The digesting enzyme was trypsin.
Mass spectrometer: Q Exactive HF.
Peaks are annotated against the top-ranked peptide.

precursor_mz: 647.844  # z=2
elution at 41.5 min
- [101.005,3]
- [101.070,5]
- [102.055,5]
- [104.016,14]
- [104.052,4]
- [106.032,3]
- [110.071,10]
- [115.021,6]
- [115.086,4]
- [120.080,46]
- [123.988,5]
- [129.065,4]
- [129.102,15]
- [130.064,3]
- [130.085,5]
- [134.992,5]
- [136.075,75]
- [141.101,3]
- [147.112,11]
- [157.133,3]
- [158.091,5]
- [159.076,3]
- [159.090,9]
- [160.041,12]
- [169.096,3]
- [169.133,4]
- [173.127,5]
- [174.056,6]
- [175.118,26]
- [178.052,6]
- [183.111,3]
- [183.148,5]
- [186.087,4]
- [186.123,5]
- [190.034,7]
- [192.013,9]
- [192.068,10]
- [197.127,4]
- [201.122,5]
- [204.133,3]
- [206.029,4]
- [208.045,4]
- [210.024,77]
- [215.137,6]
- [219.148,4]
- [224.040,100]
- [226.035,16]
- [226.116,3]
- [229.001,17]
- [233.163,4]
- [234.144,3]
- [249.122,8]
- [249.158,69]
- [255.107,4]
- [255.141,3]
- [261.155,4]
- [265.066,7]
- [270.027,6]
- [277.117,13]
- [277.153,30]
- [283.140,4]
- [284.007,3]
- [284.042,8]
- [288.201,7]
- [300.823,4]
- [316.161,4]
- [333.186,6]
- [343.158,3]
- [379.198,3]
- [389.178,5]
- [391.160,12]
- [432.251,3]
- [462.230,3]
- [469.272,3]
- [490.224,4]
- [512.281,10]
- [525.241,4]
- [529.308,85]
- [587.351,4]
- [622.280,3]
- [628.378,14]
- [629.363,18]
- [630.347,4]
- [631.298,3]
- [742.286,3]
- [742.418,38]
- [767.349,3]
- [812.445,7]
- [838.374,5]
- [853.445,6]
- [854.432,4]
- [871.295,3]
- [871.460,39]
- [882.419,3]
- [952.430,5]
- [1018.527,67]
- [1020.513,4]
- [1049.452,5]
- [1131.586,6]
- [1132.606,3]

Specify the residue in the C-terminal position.
That is arginine (R).

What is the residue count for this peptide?
Its length is 11 residues.

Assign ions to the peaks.
175.118 [y1 +R], 333.186 [y3 +GT], 432.251 [y4 +V], 529.308 [y5 +P], 628.378 [y6 +V], 742.418 [y7 +N], 871.460 [y8 +E], 1018.527 [y9 +F], 277.153 [b2 +YL], 158.091 [y1-17], 316.161 [y3-17], 512.281 [y5-17], 853.445 [y8-18], 854.432 [y8-17], 249.158 [a2], 159.076 [int. GT], 169.133 [int. VP-28], 197.127 [int. VP], 249.122 [int. FE-28], 277.117 [int. FE], 343.158 [int. ENV], 391.160 [int. FEN], 490.224 [int. FENV], 102.055 [immonium E], 120.080 [immonium F], 136.075 [immonium Y]

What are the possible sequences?
YLFENVPVGTR
Confidence in the match: 99%
Alternatives: none

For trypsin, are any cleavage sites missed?
Missed cleavages: none.